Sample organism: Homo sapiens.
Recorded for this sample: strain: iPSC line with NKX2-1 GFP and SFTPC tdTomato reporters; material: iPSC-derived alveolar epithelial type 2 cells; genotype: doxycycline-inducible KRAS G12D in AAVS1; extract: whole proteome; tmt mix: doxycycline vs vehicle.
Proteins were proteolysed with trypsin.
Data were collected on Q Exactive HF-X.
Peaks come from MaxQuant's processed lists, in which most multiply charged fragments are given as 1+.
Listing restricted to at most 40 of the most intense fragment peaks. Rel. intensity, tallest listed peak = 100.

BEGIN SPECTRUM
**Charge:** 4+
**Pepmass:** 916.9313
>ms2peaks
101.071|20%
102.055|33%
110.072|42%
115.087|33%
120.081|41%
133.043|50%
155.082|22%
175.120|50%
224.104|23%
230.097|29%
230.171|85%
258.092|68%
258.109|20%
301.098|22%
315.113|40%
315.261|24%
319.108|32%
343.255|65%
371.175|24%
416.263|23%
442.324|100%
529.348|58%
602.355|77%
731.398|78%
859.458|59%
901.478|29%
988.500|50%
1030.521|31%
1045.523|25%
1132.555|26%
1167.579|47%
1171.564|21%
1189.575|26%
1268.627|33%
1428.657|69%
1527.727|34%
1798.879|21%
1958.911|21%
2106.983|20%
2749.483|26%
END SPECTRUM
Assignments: y1 (175.120), y3 (416.263), y4 (529.348), y7 (901.478), y8 (1030.521), y9 (1167.579), y10 (1268.627), y11 (1428.657), y12 (1527.727), y15 (1798.879), y16 (1958.911), b1 (343.255), b2 (442.324), b3 (602.355), b4 (731.398), b5 (859.458), b6 (988.500), b7 (1045.523), b8 (1132.555), b9 (1189.575), b9-H2O (1171.564), a1 (315.261), int. GP (155.082), int. PC(+57.02)-CO (230.097), int. PC(+57.02) (258.092), int. EQ (258.109), int. C(+57.02)GT-H2O (301.098), int. GPC(+57.02) (315.113), int. C(+57.02)GT (319.108), int. PC(+57.02)L (371.175), Imm-Q (101.071), Imm-E (102.055), Imm-H (110.072), Imm-F (120.081), Imm-C(cam) (133.043), whole tag (230.171)
Proposed peptides:
- (+229.16)-IVC(+57.02)EQEGSGPC(+57.02)LFC(+57.02)GTLVC(+57.02)THEEQDILQR (prob. 99%)
Molecular formula: C150[13C]4H247N42[15N]O52S4
Order taken from the database: P10-F13, G15-L17, E23-D25, L27-Q28